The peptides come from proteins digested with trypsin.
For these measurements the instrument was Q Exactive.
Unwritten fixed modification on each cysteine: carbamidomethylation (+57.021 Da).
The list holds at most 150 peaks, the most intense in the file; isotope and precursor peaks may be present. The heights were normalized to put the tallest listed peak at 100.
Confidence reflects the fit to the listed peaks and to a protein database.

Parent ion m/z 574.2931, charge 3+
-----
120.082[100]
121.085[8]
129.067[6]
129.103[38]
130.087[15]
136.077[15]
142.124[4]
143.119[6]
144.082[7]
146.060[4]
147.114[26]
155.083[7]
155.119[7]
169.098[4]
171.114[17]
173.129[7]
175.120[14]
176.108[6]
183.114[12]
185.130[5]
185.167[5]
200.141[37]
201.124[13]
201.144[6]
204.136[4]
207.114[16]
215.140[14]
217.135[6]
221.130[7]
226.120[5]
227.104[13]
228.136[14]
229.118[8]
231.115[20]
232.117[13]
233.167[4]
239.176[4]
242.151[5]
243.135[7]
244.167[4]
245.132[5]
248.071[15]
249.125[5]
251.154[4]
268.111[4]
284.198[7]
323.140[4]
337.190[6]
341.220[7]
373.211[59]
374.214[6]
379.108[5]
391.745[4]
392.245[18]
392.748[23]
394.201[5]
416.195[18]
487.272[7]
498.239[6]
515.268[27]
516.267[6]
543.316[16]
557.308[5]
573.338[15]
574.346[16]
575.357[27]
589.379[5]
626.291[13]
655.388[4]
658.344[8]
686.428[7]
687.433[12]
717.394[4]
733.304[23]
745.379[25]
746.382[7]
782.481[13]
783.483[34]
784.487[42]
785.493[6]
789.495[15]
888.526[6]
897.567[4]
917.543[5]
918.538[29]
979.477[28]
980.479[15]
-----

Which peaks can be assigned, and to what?
120.082: imm(F) | 373.211: y3 | 129.103: y1-H2O | 979.477: y9 | 515.268: int PFGNV | 147.114: y1 | 745.379: y7 | 416.195: int PFGN | 543.316: y5 | 130.087: y1-NH3 | 980.479: y9 iso1 | 626.291: b7-NH3 | 658.344: y6 | 121.085: imm(F) iso1 | 746.382: y7 iso1 | 129.067: b2 | 374.214: y3 iso1 | 516.267: int PFGNV iso1 | 226.120: b3

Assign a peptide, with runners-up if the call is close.
GAPFGNVVSFSDGLPEK (high)

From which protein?
(thale cress) hypothetical protein (AT9943_LOCUS6359, A0A7G2E854), residues 276 to 292 (other genes whose proteins hold it: 1).

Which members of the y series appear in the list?
y1, y3, y5, y6, y7 and y9.

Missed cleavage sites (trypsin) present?
There are none.